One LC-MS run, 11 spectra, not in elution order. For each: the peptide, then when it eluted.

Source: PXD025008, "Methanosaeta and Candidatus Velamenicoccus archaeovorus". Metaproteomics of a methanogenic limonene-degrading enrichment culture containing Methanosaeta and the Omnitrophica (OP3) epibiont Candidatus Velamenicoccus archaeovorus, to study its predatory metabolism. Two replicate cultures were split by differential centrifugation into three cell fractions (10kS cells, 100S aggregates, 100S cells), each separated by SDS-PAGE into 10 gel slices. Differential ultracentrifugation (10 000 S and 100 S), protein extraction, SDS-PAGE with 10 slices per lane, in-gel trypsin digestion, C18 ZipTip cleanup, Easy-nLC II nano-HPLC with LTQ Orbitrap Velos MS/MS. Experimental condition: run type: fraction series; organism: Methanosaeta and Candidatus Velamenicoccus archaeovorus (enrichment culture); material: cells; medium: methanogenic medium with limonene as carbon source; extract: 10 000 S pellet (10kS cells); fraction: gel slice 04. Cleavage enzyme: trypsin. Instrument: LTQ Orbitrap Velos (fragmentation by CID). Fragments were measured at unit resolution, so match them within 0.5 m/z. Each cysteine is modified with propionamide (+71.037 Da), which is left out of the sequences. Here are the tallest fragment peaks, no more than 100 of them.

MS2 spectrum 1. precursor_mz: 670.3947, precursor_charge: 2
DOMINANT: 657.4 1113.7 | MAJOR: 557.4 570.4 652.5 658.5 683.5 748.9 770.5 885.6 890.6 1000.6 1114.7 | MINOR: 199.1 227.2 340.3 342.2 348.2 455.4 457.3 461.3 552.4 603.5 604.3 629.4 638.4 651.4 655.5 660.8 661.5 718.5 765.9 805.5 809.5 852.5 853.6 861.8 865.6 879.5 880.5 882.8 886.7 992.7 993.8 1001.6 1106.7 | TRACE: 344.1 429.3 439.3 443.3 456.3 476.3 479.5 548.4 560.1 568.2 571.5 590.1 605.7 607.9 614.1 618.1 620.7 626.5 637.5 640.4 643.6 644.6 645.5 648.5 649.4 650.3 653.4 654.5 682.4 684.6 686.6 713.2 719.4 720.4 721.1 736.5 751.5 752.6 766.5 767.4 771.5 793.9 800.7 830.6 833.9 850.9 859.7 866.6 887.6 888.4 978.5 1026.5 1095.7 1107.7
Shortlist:
#1 LILDDLPVINSK (confidence 99%)
Peak labels:
y3: 348.2
y4: 461.3
y6: 657.4
y7: 770.5
y8: 885.6
y9: 1000.6
y10: 1113.7
y10++: 557.4
b2: 227.2
b3: 340.3
b4: 455.4
b5: 570.4
b6: 683.5
b8: 879.5
b9: 992.7
b10: 1106.7
y10-H2O: 1095.7
b5-H2O: 552.4
a2: 199.1
precursor-H2O++: 661.5
b5 isotope: 571.5
y6 isotope: 658.5
b6 isotope: 684.6
y7 isotope: 771.5
b8 isotope: 880.5
y8 isotope: 886.7
b9 isotope: 993.8
y9 isotope: 1001.6
b10 isotope: 1107.7
y10 isotope: 1114.7
Eluted at 65.5 min

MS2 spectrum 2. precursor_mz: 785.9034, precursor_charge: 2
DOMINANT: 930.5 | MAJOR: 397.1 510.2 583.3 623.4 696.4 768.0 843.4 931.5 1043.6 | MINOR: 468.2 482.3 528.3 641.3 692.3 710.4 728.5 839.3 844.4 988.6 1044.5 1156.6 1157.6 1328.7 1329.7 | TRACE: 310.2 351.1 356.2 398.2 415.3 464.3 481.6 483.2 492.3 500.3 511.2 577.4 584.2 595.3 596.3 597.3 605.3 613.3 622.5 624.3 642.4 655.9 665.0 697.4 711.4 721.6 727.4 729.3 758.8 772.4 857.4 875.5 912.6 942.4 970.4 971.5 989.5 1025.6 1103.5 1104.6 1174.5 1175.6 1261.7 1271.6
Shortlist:
#1 ELGDLLSFLDASYK (confidence 99%)
Peak labels:
y2: 310.2
y4: 468.2
y5: 583.3
y6: 696.4
y7: 843.4
y8: 930.5
y9: 1043.6
y10: 1156.6
y12: 1328.7
b4: 415.3
b5: 528.3
b6: 641.3
b7: 728.5
b8: 875.5
b9: 988.6
b10: 1103.5
b11: 1174.5
b12: 1261.7
y8-H2O: 912.6
b5-H2O: 510.2
b6-H2O: 623.4
b7-H2O: 710.4
b8-H2O: 857.4
b9-H2O: 970.4
a6: 613.3
b4-H2O or y3: 397.1
y5 isotope: 584.2
b6-H2O isotope: 624.3
b6 isotope: 642.4
y6 isotope: 697.4
b7-H2O isotope: 711.4
b7 isotope: 729.3
y7 isotope: 844.4
y8 isotope: 931.5
b9-H2O isotope: 971.5
b9 isotope: 989.5
y9 isotope: 1044.5
b10 isotope: 1104.6
y10 isotope: 1157.6
b11 isotope: 1175.6
y12 isotope: 1329.7
Eluted at 75.8 min

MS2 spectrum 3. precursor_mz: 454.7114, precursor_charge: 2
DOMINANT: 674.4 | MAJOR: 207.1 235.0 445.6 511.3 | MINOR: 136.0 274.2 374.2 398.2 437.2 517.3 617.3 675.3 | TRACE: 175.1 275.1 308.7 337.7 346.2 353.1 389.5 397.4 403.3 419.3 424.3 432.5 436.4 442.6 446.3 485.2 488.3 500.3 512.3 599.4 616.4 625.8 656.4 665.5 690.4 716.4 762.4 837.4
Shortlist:
#1 AYYSYNK (confidence 99%)
Peak labels:
y3: 424.3
y4: 511.3
y5: 674.4
y5++: 337.7
y6++: 419.3
b2: 235.0
b3: 398.2
b4: 485.2
y5-H2O: 656.4
a2: 207.1
precursor-H2O++: 445.6
immonium Y: 136.0
y4 isotope: 512.3
y5 isotope: 675.3
Eluted at 19.6 min

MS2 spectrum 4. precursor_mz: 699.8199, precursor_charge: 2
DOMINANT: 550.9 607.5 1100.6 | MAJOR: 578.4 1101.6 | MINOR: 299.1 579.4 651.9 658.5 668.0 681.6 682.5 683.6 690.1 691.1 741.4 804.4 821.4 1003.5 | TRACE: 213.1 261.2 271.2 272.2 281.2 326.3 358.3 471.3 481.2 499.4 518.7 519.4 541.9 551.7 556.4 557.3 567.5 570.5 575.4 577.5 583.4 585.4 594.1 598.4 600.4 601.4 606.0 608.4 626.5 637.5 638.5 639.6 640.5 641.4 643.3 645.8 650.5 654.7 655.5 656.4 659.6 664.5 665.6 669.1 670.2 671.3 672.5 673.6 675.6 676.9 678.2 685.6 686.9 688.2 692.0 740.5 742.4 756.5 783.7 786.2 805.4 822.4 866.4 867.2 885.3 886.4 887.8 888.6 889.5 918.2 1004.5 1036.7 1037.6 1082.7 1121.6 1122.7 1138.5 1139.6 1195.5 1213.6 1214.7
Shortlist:
#1 ANLPDM[Oxidation]YPGYGGK (confidence 99%)
Peak labels:
y3: 261.2
y6: 578.4
y7: 741.4
y8: 888.6
y9: 1003.5
y10: 1100.6
y10++: 550.9
y11++: 607.5
y12++: 664.5
b6: 658.5
b7: 821.4
b10: 1138.5
b7-NH3: 804.4
precursor-H2O++: 691.1
y6 isotope: 579.4
y7 isotope: 742.4
b7-NH3 isotope: 805.4
b7 isotope: 822.4
y8 isotope: 889.5
y9 isotope: 1004.5
y10 isotope: 1101.6
b10 isotope: 1139.6
Eluted at 33.9 min

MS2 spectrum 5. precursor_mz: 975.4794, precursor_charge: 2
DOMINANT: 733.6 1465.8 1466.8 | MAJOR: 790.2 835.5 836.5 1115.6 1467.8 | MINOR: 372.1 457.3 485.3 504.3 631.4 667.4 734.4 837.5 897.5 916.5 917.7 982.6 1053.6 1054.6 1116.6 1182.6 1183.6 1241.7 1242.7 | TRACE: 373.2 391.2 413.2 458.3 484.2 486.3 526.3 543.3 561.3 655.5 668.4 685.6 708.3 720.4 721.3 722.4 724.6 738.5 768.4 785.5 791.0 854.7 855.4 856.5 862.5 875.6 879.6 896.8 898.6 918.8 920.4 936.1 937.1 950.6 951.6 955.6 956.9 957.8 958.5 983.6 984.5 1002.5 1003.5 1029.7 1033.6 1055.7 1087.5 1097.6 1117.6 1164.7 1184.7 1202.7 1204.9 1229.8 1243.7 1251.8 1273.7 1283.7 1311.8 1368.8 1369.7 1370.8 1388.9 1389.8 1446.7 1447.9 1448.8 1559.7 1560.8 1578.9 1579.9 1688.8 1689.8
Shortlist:
#1 LEEIPGEEAFPAYLESR (confidence 99%)
Peak labels:
y4: 504.3
y5: 667.4
y7: 835.5
y8: 982.6
y9: 1053.6
y10: 1182.6
y12: 1368.8
y13: 1465.8
y13++: 733.6
y14++: 790.2
y15++: 854.7
b3: 372.1
b4: 485.3
b7: 768.4
b8: 897.5
b10: 1115.6
b13: 1446.7
b14: 1559.7
y6-H2O: 720.4
y13-H2O: 1447.9
a4: 457.3
b3 isotope: 373.2
y5 isotope: 668.4
y6-H2O isotope: 721.3
y7 isotope: 836.5
b8 isotope: 898.6
y8 isotope: 983.6
y9 isotope: 1054.6
b10 isotope: 1116.6
y10 isotope: 1183.6
y12 isotope: 1369.7
y13 isotope: 1466.8
Eluted at 63.5 min

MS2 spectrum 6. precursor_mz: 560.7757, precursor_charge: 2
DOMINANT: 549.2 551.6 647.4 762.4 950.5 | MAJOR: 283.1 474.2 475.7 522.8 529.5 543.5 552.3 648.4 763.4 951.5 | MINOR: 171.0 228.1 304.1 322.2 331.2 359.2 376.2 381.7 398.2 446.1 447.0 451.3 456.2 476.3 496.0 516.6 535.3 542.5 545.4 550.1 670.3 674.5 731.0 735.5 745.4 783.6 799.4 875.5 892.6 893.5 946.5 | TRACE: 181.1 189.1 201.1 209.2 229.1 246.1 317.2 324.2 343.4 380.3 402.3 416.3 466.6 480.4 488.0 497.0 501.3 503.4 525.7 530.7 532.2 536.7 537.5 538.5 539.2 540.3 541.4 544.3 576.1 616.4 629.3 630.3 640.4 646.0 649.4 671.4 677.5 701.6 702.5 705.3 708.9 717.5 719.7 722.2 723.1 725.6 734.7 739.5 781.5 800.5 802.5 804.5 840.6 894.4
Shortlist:
#1 GIGMDPVEFR (confidence 99%)
Peak labels:
y2: 322.2
y3: 451.3
y5: 647.4
y6: 762.4
y8: 950.5
y8++: 475.7
b3: 228.1
b4: 359.2
b5: 474.2
b7: 670.3
b8: 799.4
b9: 946.5
y6-NH3: 745.4
y7-H2O: 875.5
b5-H2O: 456.2
b8-H2O: 781.5
a4: 331.2
precursor-H2O++: 551.6
y5 isotope: 648.4
b7 isotope: 671.4
y6 isotope: 763.4
b8 isotope: 800.5
y8 isotope: 951.5
Eluted at 48.0 min

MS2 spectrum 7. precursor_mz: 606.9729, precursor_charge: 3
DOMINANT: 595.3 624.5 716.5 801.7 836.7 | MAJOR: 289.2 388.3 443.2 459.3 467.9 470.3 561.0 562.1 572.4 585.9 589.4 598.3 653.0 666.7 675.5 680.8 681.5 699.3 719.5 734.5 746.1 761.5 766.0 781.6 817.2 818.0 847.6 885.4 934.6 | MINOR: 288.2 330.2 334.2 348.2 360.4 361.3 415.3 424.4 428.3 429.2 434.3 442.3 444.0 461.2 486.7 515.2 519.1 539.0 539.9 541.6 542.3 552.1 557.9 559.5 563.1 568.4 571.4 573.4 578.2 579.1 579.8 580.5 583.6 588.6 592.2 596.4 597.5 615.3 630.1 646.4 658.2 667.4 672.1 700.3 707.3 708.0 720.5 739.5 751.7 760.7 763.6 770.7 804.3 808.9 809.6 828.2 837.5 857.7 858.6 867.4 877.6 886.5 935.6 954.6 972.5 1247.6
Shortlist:
#1 SPDGLQTWSQMLAVASK (confidence 99%)
Peak labels:
y6: 588.6
y7: 719.5
y7++: 360.4
y8: 847.6
y8++: 424.4
y9: 934.6
y9++: 467.9
y10++: 561.0
y12++: 675.5
y15++: 818.0
b5: 470.3
b6: 598.3
b8: 885.4
b8++: 443.2
b9: 972.5
b9++: 486.7
b16++: 836.7
y3-NH3: 288.2
y8-H2O++: 415.3
b8-H2O: 867.4
b8-H2O++: 434.3
b7 or b13-H2O++: 699.3
y7 isotope: 720.5
b8 isotope: 886.5
y9 isotope: 935.6
Eluted at 57.0 min

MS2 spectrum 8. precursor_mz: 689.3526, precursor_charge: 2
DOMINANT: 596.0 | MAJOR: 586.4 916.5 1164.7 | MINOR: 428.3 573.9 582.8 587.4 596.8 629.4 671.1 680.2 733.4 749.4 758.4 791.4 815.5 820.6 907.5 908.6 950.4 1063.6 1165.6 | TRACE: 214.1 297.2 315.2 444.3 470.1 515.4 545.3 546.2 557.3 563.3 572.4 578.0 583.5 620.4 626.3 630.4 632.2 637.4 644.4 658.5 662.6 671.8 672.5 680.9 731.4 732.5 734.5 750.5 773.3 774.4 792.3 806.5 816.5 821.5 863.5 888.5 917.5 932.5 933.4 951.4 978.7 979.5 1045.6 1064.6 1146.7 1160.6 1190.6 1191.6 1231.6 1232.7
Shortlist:
#1 NVTFTGEGGSPLAK (confidence 99%)
Peak labels:
y4: 428.3
y5: 515.4
y6: 572.4
y7: 629.4
y8: 758.4
y9: 815.5
y10: 916.5
y11: 1063.6
y12: 1164.7
y12++: 582.8
b5: 563.3
b7: 749.4
b9: 863.5
b10: 950.4
b12: 1160.6
b13: 1231.6
y12-H2O: 1146.7
y12-H2O++: 573.9
b3-H2O: 297.2
b4-H2O: 444.3
b7-H2O: 731.4
b10-H2O: 932.5
precursor-H2O++: 680.2
y7 isotope: 630.4
b7 isotope: 750.5
y9 isotope: 816.5
y10 isotope: 917.5
b10 isotope: 951.4
y11 isotope: 1064.6
y12 isotope: 1165.6
b13 isotope: 1232.7
Eluted at 36.5 min

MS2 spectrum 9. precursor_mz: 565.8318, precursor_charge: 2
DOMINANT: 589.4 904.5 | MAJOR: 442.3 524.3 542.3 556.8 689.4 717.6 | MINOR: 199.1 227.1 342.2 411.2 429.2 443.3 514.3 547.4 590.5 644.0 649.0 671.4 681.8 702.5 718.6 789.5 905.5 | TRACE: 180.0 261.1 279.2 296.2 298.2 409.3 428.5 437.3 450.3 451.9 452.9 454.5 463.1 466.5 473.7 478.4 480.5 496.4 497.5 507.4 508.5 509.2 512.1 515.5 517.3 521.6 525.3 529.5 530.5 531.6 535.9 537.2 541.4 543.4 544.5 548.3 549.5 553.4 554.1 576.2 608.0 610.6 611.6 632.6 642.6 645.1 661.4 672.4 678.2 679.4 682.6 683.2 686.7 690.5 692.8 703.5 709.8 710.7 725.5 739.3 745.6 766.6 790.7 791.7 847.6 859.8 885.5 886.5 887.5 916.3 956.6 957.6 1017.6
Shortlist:
#1 LIDSLFPVAR (confidence 99%)
Peak labels:
y4: 442.3
y5: 589.4
y6: 702.5
y7: 789.5
y8: 904.5
b2: 227.1
b3: 342.2
b4: 429.2
b5: 542.3
b6: 689.4
b9: 956.6
y8-H2O: 886.5
b4-H2O: 411.2
b5-H2O: 524.3
b6-H2O: 671.4
a2: 199.1
a5: 514.3
precursor-H2O++: 556.8
y4 isotope: 443.3
b5-H2O isotope: 525.3
b5 isotope: 543.4
y5 isotope: 590.5
b6-H2O isotope: 672.4
b6 isotope: 690.5
y6 isotope: 703.5
y7 isotope: 790.7
y8 isotope: 905.5
b9 isotope: 957.6
Eluted at 59.3 min

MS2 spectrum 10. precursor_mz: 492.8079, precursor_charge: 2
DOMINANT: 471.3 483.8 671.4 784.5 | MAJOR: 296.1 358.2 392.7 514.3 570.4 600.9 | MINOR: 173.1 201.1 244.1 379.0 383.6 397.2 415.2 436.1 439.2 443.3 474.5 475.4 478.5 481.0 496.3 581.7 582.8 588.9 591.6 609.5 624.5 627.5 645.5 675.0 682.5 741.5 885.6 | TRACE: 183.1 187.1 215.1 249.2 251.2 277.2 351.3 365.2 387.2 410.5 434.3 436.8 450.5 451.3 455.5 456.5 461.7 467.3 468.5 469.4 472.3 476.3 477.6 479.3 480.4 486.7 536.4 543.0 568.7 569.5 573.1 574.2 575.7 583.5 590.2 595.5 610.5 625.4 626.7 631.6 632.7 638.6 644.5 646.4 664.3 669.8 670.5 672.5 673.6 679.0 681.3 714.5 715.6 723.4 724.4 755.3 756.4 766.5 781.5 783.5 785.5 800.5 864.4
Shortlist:
#1 VTLTVINPK (confidence 99%)
Peak labels:
y2: 244.1
y3: 358.2
y4: 471.3
y5: 570.4
y6: 671.4
y7: 784.5
y7++: 392.7
y8: 885.6
b2: 201.1
b4: 415.2
b5: 514.3
b6: 627.5
b7: 741.5
b2-H2O: 183.1
b3-H2O: 296.1
b4-H2O: 397.2
b5-H2O: 496.3
b6-H2O: 609.5
b7-H2O: 723.4
a2: 173.1
precursor-H2O++: 483.8
y4 isotope: 472.3
b6-H2O isotope: 610.5
y6 isotope: 672.5
y7 isotope: 785.5
Eluted at 34.3 min

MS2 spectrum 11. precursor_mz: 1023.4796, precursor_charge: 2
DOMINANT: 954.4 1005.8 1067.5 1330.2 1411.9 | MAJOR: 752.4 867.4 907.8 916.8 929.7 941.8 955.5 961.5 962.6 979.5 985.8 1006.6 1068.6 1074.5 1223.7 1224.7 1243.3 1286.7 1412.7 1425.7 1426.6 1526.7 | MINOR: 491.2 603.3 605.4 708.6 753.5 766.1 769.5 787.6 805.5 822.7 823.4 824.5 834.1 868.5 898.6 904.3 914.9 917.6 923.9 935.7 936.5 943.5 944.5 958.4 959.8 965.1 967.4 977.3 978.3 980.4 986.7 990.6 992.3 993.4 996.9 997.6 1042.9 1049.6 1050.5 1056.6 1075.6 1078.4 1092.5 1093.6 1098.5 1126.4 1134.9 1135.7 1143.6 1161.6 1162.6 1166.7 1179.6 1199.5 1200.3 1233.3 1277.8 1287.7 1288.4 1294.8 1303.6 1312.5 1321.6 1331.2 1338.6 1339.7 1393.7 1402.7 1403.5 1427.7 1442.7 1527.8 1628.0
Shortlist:
#1 LTFGTTSDGVLSDFNNAMR (confidence 99%)
Peak labels:
y4: 491.2
y5: 605.4
y6: 752.4
y7: 867.4
y8: 954.4
y9: 1067.5
y10: 1166.7
y11: 1223.7
y12: 1338.6
y13: 1425.7
y14: 1526.7
y17++: 916.8
b8: 823.4
b10: 979.5
b11: 1092.5
b12: 1179.6
b13: 1294.8
y9-H2O: 1049.6
y9-NH3: 1050.5
y12-NH3: 1321.6
b6-H2O: 603.3
b10-H2O: 961.5
b11-H2O: 1074.5
b12-H2O: 1161.6
y6 isotope: 753.5
b8 isotope: 824.5
y7 isotope: 868.5
y8 isotope: 955.5
b10-H2O isotope: 962.6
b10 isotope: 980.4
y9 isotope: 1068.6
b11-H2O isotope: 1075.6
b11 isotope: 1093.6
y11 isotope: 1224.7
y12 isotope: 1339.7
y13 isotope: 1426.6
y14 isotope: 1527.8
Eluted at 67.8 min